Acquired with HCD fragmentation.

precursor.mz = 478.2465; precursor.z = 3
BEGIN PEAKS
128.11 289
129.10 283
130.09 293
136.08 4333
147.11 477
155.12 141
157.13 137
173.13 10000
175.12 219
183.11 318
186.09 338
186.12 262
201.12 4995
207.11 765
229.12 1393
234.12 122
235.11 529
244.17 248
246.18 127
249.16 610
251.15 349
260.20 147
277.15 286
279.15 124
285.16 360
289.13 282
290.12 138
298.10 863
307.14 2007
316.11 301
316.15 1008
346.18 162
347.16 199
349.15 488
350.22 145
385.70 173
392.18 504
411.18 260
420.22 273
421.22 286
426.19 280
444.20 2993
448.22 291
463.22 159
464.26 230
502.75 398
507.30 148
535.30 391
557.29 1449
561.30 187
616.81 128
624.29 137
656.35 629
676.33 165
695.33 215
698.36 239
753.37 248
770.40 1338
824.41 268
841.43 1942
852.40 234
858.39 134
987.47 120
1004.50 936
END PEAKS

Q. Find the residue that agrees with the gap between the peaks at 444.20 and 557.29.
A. The spacing comes out at 113.09. That corresponds to leucine or isoleucine (L/I), residue mass 113.08.

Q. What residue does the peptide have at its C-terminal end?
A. K, that is, lysine.

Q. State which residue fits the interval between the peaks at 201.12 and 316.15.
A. The spacing of 115.03 matches aspartate (D), whose residue mass is 115.03.

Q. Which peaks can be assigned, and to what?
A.
y1 +K 147.11
y2 +C[+57.0215] 307.14
y3 +H 444.20
y4 +I 557.29
y4++ 279.15
y5 +V 656.35
y6 +N 770.40
y6++ 385.70
y7 +A 841.43
y7++ 421.22
y8 +Y 1004.50
y8++ 502.75
y10++ +DL 616.81
b2 +SL 201.12
b3 +D 316.15
y1-H2O 129.10
y1-NH3 130.09
y2-H2O 289.13
y2-NH3 290.12
y3-H2O 426.19
y6-NH3 753.37
y7-NH3 824.41
y8-NH3 987.47
b2-H2O 183.11
a2 173.13
int(AN) 186.09
int(YA-CO) 207.11
int(LD) 229.12
int(YA) 235.11
int(LY-CO) 249.16
int(IH) 251.15
int(LY) 277.15
int(ANV) 285.16
int(HC[+57.0215]) 298.10
int(YAN) 349.15
int(VIH) 350.22
int(DLY) 392.18
int(IHC[+57.0215]) 411.18
int(YANV) 448.22
int(DLYA) 463.22
int(NVIH) 464.26
immonium Y 136.08

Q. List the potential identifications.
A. SLDLYANVIHC[+57.0215]K 99%

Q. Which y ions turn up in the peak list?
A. y1, y2, y3, y4, y5, y6, y7, y8 and y10.

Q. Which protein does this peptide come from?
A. Isocitrate dehydrogenase [NAD] subunit gamma, mitochondrial (IDH3G, P51553), residues 138 to 149.

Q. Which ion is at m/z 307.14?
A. The ion y2 gives the peak at m/z 307.14; it corresponds to the last 2 residues (CK), charge 1+.

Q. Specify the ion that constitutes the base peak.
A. m/z 173.13 is assigned as a2, that is, the first 2 residues (SL), charge 1+, minus CO.